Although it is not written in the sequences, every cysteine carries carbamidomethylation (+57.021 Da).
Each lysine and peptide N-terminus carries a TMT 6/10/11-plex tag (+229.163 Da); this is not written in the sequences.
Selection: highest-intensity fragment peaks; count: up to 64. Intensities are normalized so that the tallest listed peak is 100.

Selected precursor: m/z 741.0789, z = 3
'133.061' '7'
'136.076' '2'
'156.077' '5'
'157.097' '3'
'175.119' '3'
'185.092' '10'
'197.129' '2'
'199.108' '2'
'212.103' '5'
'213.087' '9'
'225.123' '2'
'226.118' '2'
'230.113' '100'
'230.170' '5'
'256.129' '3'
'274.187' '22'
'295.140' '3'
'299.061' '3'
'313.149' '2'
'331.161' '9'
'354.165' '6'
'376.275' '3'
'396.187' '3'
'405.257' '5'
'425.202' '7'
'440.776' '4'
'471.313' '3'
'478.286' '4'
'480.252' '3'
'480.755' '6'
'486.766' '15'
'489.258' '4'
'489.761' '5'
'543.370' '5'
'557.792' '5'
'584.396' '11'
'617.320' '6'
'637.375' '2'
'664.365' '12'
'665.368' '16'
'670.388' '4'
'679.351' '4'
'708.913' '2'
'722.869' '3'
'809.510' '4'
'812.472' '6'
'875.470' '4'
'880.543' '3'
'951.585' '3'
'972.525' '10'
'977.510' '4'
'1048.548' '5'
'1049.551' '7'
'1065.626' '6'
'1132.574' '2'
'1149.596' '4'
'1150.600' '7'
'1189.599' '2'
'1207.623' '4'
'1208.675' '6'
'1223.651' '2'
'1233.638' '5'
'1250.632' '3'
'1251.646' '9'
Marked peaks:
156.077: y1
230.170: tag ion
471.313: b2
486.766: y10++
584.396: b3
679.351: y7
809.510: b6
875.470: y9
880.543: b7
951.585: b8
972.525: y10
1065.626: b9
Likeliest peptide: LQIPAGAANPSPPVGPALGQH
Estimated confidence: secure
Other contenders: n/a
PTMs: only the fixed ones
Calculated monoisotopic mass: 2220.2218 Da
Precursor error: -3.1 ppm
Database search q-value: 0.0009
Protein match: Large ribosomal subunit protein uL11 (rplK, A0A6P1ZJY9)
Residues: 11-31
Residues the ladder does not order: L1-Q2, P4-G6, P10-S11, P13-V14, G15-Q20

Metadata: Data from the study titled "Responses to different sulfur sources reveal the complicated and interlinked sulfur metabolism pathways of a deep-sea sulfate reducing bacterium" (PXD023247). Source species: Oceanidesulfovibrio marinus. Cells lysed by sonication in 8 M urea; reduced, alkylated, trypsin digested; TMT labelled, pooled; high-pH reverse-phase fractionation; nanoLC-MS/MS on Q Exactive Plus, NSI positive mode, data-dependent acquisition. For digestion, trypsin was used. Setup: Q Exactive Plus, HCD.